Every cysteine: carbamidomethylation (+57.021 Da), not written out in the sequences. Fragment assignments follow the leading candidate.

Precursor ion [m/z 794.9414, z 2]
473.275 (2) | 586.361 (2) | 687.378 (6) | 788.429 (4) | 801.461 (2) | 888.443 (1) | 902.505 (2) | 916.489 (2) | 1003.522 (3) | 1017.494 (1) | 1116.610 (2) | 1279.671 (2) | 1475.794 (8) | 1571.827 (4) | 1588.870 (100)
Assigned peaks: b4+ = 473.275 | b5+ = 586.361 | y7+ = 687.378 | y8+ = 788.429 | b7+ = 801.461 | b8+ = 902.505 | y9+ = 916.489 | y10+ = 1003.522 | y11+ = 1116.610 | y12+ = 1279.671 | y14+ = 1475.794 | precursor+ = 1588.870
Match: IPVYLSQTPAGTSVR
Chance of being right: 0.99
Chemical formula: C71H117N19O22
Calculated mass: 1587.8621 Da
Bond coverage: 7 of 14

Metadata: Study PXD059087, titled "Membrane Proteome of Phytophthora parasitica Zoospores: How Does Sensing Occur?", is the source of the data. Sample from Phytophthora nicotianae. Conditions of this sample: material: zoospore flagella membrane fraction; time: zoospore stage; medium: V8 liquid medium, then 2% water agar for 7 days, zoospores released in water; extract: membrane-enriched (Mem-PER), SDS-PAGE gel band in-gel tryptic digest. The digesting enzyme was trypsin. Instrument used: timsTOF Pro.